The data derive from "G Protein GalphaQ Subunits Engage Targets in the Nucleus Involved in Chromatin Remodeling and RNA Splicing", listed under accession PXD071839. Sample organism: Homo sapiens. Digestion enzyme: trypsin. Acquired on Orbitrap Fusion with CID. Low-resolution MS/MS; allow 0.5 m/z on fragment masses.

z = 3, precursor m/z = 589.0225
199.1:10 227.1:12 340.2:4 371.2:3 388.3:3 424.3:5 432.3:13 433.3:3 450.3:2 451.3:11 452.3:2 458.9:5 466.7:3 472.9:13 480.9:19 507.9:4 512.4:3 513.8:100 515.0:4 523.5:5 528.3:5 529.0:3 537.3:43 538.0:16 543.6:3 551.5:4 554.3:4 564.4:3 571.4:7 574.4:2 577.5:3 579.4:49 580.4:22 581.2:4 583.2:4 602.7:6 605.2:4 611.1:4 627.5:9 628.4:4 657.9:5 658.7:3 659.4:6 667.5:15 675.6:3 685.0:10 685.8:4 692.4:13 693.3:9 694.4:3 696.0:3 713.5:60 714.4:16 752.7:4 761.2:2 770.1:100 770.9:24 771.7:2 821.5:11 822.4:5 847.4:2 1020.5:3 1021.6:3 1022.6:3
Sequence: LIIGDK[TMTpro]EIFGISR (prob. 99%)
Molecular formula: C75[13C]7H138N18[15N]2O22
Matched intensity: 69%
Protein match: Bifunctional ligase/repressor BirA (birA, P06709)
Observed mass: 1764.046 Da
Peak identities:
199.1 10 a2 or b4++
227.1 12 b2
340.2 4 b3
371.2 3 unknown
388.3 3 unknown
424.3 5 unknown
432.3 13 y4
433.3 3 y4 isotope
450.3 2 unknown
451.3 11 unknown
452.3 2 unknown
458.9 5 unknown
466.7 3 unknown
472.9 13 b6++
480.9 19 unknown
507.9 4 unknown
512.4 3 b5
513.8 100 y11+++
515.0 4 unknown
523.5 5 unknown
528.3 5 unknown
529.0 3 unknown
537.3 43 b7++
538.0 16 unknown
543.6 3 unknown
551.5 4 unknown
554.3 4 unknown
564.4 3 unknown
571.4 7 unknown
574.4 2 unknown
577.5 3 unknown
579.4 49 y5
580.4 22 y5 isotope
581.2 4 unknown
583.2 4 unknown
602.7 6 unknown
605.2 4 unknown
611.1 4 unknown
627.5 9 y8++
628.4 4 unknown
657.9 5 unknown
658.7 3 unknown
659.4 6 unknown
667.5 15 b9++
675.6 3 unknown
685.0 10 y9++
685.8 4 unknown
692.4 13 y6
693.3 9 unknown
694.4 3 unknown
696.0 3 b10++
713.5 60 y10++
714.4 16 unknown
752.7 4 b11++
761.2 2 unknown
770.1 100 y11++
770.9 24 unknown
771.7 2 unknown
821.5 11 y7
822.4 5 y7 isotope
847.4 2 unknown
1020.5 3 unknown
1021.6 3 unknown
1022.6 3 unknown